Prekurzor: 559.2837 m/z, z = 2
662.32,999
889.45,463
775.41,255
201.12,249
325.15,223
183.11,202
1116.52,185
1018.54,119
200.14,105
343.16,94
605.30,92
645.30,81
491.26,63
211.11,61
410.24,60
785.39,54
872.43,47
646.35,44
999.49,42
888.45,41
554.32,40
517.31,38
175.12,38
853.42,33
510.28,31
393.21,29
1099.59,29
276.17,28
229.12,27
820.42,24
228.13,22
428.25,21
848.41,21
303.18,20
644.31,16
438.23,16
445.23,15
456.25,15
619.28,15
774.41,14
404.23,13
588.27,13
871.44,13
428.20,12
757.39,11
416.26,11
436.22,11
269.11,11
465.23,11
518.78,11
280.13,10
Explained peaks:
175.12	y1
200.14	int NI-28
201.12	a2
211.11	b2-18
228.13	int NI
229.12	b2
276.17	y2
325.15	b3-18
343.16	b3
404.23	y3
428.25	a4
436.22	y8-18^2+
438.23	b4-18
445.23	y8^2+
456.25	b4
491.26	y4
588.27	y5-17
605.30	y5
644.31	y6-18
645.30	y6-17
662.32	y6
775.41	y7
871.44	y8-18
872.43	y8-17
889.45	y8
Candidate peptides:
  EVNIGNSQTR 99%
Intensity explained: 73%; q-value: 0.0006; Precursor neutral mass: 1116.553 Da
Looks chimeric with: EVNQETIQR, charge 2, m/z 558.79; its peaks: y2 303.18, y3 416.26, y4 517.31, y5 646.35, y6 774.41, y7 888.45

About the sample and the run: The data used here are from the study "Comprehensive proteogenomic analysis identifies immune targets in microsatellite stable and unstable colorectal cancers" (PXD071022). organism=Homo sapiens. Experimental condition: material: primary tumor tissue (colon); clinical group: colorectal adenocarcinoma; extract: HLA class I peptides (W6/32 immunoprecipitation). Enzyme field: none; sample not digested. The experiment used Orbitrap Ascend as its mass spectrometer.